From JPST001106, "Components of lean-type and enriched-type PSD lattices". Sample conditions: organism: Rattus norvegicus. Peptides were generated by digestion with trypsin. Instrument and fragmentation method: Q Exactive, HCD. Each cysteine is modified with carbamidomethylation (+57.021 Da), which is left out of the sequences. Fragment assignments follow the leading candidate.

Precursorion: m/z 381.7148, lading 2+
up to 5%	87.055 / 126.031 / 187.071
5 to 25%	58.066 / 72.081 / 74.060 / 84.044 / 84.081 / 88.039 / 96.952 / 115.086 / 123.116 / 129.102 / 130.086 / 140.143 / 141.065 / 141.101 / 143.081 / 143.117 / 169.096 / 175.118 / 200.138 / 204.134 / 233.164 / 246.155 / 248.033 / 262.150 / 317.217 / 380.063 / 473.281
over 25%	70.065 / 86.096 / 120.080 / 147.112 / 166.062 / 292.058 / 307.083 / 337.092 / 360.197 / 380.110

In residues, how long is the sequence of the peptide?
It contains 7 residues.

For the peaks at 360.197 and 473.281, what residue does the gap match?
The residue mass of leucine or isoleucine (L/I) is 113.084, which matches the gap of 113.084.

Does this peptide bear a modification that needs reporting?
The answer is no.

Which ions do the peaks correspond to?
{"y1": 175.118, "y3": 360.197, "y4": 473.281, "b2": 143.081, "a2": 115.086, "immonium Q-NH3": 84.044, "immonium L/I": 86.096, "immonium F": 120.080}

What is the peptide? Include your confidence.
AAFLGQR (0.95)

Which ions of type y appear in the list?
y1, y3 and y4.